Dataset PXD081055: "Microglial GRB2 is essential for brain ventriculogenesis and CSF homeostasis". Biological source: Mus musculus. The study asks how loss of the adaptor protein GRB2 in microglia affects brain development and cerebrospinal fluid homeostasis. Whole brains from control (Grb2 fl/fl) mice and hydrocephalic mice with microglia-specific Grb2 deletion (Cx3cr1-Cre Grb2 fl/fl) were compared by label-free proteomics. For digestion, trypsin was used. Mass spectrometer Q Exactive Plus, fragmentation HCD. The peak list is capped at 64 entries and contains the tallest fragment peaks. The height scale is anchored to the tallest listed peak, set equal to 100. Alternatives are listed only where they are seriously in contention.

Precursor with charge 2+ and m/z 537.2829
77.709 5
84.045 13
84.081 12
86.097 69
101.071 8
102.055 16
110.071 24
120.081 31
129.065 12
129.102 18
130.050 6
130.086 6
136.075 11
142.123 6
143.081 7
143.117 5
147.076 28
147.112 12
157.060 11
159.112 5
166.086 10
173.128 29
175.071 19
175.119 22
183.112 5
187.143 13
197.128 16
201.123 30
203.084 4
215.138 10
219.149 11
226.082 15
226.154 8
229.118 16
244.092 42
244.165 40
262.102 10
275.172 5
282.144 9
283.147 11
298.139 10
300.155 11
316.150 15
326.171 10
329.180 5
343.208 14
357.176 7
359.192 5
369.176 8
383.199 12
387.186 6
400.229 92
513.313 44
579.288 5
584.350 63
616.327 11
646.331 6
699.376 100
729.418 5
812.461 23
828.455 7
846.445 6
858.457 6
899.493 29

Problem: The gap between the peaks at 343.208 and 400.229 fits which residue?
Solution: The distance between the peaks is 57.021, which fits the residue mass of glycine (G), 57.021.

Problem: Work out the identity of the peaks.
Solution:
ion	m/z
y1	175.119
y3	343.208
y4	400.229
y5	513.313
y6	584.350
y7	699.376
y8	812.461
y9	899.493
b2	175.071
b3	262.102
y4-NH3	383.199
b2-H2O	157.060
b3-H2O	244.092
b4-H2O	357.176
a2	147.076
internal-SL-CO	173.128
internal-SL-H2O	183.112
internal-SL	201.123
internal-LD	229.118
internal-SLD-H2O	298.139
internal-LDA	300.155
internal-SLD	316.150
internal-SLDA	387.186
Imm-L/I	86.097

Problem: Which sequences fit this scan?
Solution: SSSLDALGPAR
P(correct): 99%
Competing matches: nothing close

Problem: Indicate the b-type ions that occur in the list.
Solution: b2 and b3.

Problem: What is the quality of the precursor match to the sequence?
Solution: The error is 0.0 ppm, given a calculated m/z of 537.2829.

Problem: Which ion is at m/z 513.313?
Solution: You are looking at y5 at m/z 513.313, which corresponds to the last 5 residues (LGPAR), charge 1+.

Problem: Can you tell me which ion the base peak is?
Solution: m/z 699.376 is y7: the last 7 residues (DALGPAR), charge 1+.